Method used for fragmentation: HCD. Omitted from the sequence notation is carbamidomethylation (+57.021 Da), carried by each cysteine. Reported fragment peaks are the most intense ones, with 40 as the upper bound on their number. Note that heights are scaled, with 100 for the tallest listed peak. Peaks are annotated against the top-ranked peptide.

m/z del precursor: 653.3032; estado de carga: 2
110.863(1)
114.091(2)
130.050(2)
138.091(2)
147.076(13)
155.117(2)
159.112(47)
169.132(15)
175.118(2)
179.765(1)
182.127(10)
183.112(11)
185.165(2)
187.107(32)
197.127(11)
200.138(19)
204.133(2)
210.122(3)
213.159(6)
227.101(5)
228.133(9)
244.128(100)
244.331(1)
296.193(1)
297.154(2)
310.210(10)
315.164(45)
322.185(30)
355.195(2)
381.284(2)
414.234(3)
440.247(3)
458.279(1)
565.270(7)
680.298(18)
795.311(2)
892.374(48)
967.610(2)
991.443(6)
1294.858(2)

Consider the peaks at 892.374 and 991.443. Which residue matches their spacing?
The residue mass of valine (V) is 99.068, which matches the gap of 99.069.

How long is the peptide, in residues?
11 residues long.

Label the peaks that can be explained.
- 159.11: a2
- 169.13: int. VP-CO
- 175.12: y1
- 187.11: b2
- 197.13: int. VP
- 200.14: int. VQ-CO
- 228.13: int. VQ
- 297.15: b3-H2O
- 315.16: b3
- 322.19: y2
- 414.23: b4
- 565.27: y4
- 680.30: y5
- 892.37: y7
- 991.44: y8

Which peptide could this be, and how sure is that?
SVQVPDDQDFR
Reliability: 0.99

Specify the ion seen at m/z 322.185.
The identity of the m/z 322.185 peak is y2: the last 2 residues (FR), charge 1+.

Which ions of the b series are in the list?
b2, b3 and b4.

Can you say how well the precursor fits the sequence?
Theory gives m/z 653.3071; the error is then -6.0 ppm.